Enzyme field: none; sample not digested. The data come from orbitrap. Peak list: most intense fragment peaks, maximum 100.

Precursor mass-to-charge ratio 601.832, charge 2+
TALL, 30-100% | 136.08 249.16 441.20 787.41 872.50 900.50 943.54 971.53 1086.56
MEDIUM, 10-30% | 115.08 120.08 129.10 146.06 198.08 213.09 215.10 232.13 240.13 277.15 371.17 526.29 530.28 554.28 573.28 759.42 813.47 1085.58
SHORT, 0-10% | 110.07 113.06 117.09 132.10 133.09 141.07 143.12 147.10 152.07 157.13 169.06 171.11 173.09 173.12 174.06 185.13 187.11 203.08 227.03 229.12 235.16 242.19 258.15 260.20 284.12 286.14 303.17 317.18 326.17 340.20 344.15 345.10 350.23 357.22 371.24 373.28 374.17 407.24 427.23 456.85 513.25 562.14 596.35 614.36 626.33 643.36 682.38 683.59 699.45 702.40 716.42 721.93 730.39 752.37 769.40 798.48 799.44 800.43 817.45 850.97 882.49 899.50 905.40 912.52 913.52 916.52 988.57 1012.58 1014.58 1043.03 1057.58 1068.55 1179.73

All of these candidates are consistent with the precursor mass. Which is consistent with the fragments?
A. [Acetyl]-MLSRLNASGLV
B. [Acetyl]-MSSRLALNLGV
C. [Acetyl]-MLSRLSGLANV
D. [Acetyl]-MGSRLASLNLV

Select C ([Acetyl]-MLSRLSGLANV). Matching b and y ions: 6 for A, 3 for B, 12 for C and 2 for D.

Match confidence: 0.99
Labelled peaks: [(146.06, "a1+"), (174.06, "b1+"), (215.10, "y2-NH3+"), (232.13, "y2+"), (240.13, "internal-LSG-H2O"), (258.15, "internal-LSG"), (286.14, "y3-NH3+"), (303.17, "y3+"), (357.22, "internal-LSR"), (374.17, "b3+"), (513.25, "b4-NH3+"), (530.28, "b4+"), (626.33, "b5-NH3+"), (643.36, "b5+"), (702.40, "a6+"), (730.39, "b6+"), (759.42, "a7+"), (769.40, "b7-H2O+"), (787.41, "b7+"), (872.50, "a8+"), (882.49, "b8-H2O+"), (899.50, "y9-NH3+"), (900.50, "b8+"), (916.52, "y9+"), (943.54, "a9+"), (971.53, "b9+"), (1012.58, "y10-NH3+"), (1057.58, "a10+"), (1068.55, "b10-NH3+"), (1085.58, "b10+")]